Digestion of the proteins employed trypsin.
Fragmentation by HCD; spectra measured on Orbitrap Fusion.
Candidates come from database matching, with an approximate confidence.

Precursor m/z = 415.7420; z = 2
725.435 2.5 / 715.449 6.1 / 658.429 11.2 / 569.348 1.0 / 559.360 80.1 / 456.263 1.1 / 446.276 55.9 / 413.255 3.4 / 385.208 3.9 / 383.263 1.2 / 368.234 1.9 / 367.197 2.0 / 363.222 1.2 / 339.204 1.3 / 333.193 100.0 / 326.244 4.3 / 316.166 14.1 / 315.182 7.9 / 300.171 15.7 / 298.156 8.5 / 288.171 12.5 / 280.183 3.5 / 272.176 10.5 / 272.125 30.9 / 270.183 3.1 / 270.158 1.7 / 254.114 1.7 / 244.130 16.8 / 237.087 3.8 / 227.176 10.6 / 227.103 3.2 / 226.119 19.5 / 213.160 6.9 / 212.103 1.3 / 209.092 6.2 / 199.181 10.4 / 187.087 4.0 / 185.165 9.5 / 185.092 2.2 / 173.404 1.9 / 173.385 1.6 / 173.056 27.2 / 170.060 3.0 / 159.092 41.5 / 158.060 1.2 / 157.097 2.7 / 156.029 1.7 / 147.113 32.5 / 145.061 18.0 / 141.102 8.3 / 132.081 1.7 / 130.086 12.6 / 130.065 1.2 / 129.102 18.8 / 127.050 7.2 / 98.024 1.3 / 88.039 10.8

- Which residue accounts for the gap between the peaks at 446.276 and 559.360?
  It works out to 113.084, which fits leucine or isoleucine (L/I) (residue mass 113.084).

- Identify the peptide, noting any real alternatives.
  DGVILWK
Probability: 0.99
Not ruled out: none in contention

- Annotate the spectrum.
  147.113  y1
333.193  y2
446.276  y3
559.360  y4
280.183  y4^2
658.429  y5
715.449  y6
173.056  b2
272.125  b3
385.208  b4
129.102  y1-H2O
130.086  y1-NH3
315.182  y2-H2O
316.166  y2-NH3
254.114  b3-H2O
367.197  b4-H2O
88.039  a1
145.061  a2
244.130  a3
157.097  internal-GV
185.165  internal-VI-CO
199.181  internal-IL-CO
213.160  internal-VI
227.176  internal-IL
270.183  internal-GVI
272.176  internal-LW-CO
300.171  internal-LW
326.244  internal-VIL
383.263  internal-GVIL
413.255  internal-ILW
159.092  imm W

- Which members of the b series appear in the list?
  b2, b3 and b4.

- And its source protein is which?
  Translation initiation factor IF-2 (infB, A0A0D8FYI4), residues 864 to 870.

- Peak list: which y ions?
  y1, y2, y3, y4, y5 and y6.